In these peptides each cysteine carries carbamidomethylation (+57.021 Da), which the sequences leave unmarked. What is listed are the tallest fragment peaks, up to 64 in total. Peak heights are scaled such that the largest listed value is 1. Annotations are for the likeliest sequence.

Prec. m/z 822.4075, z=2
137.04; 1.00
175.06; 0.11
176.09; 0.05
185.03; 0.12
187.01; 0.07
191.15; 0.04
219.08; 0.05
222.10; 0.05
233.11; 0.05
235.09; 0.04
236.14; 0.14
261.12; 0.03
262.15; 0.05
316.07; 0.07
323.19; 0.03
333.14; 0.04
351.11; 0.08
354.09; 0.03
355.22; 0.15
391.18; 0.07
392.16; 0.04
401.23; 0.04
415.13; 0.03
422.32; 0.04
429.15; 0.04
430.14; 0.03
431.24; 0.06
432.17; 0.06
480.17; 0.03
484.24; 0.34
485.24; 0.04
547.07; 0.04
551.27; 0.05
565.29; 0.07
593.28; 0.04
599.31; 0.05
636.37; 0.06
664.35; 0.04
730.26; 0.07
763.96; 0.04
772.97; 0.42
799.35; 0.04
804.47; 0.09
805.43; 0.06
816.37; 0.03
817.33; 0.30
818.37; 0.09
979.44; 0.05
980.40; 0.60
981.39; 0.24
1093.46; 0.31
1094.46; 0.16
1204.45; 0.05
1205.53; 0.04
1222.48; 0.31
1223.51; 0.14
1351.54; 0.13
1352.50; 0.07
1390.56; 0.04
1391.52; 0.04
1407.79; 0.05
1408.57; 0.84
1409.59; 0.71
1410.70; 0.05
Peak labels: y1 (185.03), y3 (355.22), y4 (484.24), y5 (599.31), y6 (730.26), y7 (817.33), y8 (980.40), y9 (1093.46), y10 (1222.48), y11 (1351.54), y12 (1408.57), y13²⁺ (772.97), b2 (236.14), b4 (422.32), b5 (551.27), b6 (664.35), y10-H2O (1204.45), y12-H2O (1390.56), y12-NH3 (1391.52), b2-NH3 (219.08), a6 (636.37), y4 iso1 (485.24), y7 iso1 (818.37), y8 iso1 (981.39), y9 iso1 (1094.46), y10 iso1 (1223.51), y11 iso1 (1352.50), y12 iso1 (1409.59)
Suggested sequence: VK[Label:13C(6)15N(2)]GEEIYSMDEGIR[Label:13C(6)15N(4)]
Assignment confidence: 0.99
Mods: a heavy SILAC label on K2 and a heavy SILAC label on R14; Calculated mass: 1642.7991 Da; Precursor mass error: +0.8 ppm; Protein: Importin-9 (IPO9, Q96P70); Location: 883-896; Organism: Homo sapiens

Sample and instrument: Biological source: Homo sapiens. The mass spectrometer used for acquisition was Orbitrap Fusion. Fragment m/z values are accurate only to about 0.5.